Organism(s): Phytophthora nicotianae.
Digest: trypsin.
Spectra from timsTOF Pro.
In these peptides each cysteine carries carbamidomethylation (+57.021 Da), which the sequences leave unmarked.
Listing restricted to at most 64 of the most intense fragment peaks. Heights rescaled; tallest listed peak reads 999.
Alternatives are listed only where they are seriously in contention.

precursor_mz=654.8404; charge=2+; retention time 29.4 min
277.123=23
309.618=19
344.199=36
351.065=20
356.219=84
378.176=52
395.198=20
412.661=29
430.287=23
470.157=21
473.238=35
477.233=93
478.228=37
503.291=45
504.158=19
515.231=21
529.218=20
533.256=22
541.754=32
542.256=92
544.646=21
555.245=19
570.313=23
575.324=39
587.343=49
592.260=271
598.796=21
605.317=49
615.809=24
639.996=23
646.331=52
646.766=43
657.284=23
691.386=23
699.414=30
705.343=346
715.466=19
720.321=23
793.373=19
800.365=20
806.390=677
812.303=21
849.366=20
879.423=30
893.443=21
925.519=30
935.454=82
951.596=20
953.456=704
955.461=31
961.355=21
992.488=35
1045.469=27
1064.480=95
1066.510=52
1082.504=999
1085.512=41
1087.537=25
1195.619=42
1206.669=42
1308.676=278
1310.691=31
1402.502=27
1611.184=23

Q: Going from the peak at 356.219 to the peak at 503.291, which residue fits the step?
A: Between the peaks lies a gap of 147.072, matching phenylalanine (F), for which the residue mass is 147.068.

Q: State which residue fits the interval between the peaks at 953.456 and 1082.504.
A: Gap 129.048: glutamate (E), residue mass 129.043.

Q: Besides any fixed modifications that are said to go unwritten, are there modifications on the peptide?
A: Nope.

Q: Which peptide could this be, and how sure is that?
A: LIEFTIDGGESK (prob. 0.99)

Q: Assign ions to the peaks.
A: 356.219 (b3+), 477.233 (y5+), 503.291 (b4+), 541.754 (y10++), 592.260 (y6+), 646.331 (precursor-NH3++), 699.414 (b6-H2O+), 705.343 (y7+), 806.390 (y8+), 935.454 (y9-H2O+), 953.456 (y9+), 1064.480 (y10-H2O+), 1082.504 (y10+), 1308.676 (precursor+)

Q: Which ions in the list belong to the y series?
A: y5, y6, y7, y8, y9 and y10.